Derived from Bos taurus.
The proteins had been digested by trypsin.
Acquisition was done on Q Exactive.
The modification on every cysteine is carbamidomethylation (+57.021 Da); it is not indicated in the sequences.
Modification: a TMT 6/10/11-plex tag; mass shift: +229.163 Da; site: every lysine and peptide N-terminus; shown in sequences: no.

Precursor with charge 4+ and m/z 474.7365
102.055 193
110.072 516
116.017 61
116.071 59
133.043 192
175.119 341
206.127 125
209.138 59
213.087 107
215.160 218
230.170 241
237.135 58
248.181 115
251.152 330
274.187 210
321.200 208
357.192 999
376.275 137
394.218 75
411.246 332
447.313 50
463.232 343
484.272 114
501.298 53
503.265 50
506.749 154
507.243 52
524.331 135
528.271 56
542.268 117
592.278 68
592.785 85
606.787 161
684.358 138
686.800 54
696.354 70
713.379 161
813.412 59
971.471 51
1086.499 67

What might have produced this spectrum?
RDPDPN(deam)SAECLHVR, 0.99

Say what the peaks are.
E immonium at 102.06, H immonium at 110.07, C(cam) immonium at 133.04, y1 at 175.12, y3++ at 206.13, int. HV-CO at 209.14, int. DP at 213.09, whole tag at 230.17, int. HV at 237.14, b2++ at 251.15, y2 at 274.19, b4++ at 357.19, y3-NH3 at 394.22, y3 at 411.25, b6++ at 463.23, b2-NH3 at 484.27, b2 at 501.30, b7++ at 506.75, y4 at 524.33, b8++ at 542.27, y10++ at 592.28, y10++ 13C at 592.79, b9++ at 606.79, y5 at 684.36, b10++ at 686.80, b4-NH3 at 696.35, b4 at 713.38, y8 at 971.47, y9 at 1086.50

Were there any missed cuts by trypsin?
No cut occurred after R1, so the count is 1.

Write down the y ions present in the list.
y1, y2, y3, y4, y5, y8, y9 and y10.

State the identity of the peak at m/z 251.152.
The peak at m/z 251.152 comes from b2++, that is, the first 2 residues (RD), charge 2+.

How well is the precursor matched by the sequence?
Error in ppm: +0.5 (calculated m/z 474.7362).